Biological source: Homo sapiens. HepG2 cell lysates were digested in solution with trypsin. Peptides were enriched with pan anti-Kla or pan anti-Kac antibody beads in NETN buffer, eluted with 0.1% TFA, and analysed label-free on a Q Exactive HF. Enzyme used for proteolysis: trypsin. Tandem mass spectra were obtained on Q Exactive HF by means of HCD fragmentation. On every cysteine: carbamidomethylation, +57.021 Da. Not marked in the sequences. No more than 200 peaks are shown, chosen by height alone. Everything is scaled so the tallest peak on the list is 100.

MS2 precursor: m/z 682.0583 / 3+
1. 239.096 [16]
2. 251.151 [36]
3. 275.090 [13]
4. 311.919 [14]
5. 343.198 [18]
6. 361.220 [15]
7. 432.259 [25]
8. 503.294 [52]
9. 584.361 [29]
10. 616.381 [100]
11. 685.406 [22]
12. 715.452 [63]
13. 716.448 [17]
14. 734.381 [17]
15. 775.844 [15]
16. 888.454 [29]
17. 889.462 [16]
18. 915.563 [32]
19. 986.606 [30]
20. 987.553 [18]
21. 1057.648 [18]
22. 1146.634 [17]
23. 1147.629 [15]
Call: LHPELSGPGVAAK[Lactyl]VLAASVR
How sure: 90%
PTMs: lactylation on K13
Monoisotopic mass: 2043.1477 Da
Mass error: +2.6 ppm
Bond coverage: 11 of 19
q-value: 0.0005
Source protein: Zinc finger protein 787 (ZNF787, Q6DD87)
Residues: 199-218
Precursor neutral mass: 2043.153 Da
Residues whose order the peaks leave open: L1-H2, P3-G7, P8-G9, S18-R20
Assigned peaks: 361.220 = y3 +SVR; 432.259 = y4 +A; 503.294 = y5 +A; 616.381 = y6 +L; 715.452 = y7 +V; 915.563 = y8 +K[Lactyl]; 986.606 = y9 +A; 1057.648 = y10 +A; 251.151 = b2 +LH; 734.381 = b7; 888.454 = b9 +PG; 343.198 = int AAK[Lactyl]; 889.462 = b9 iso1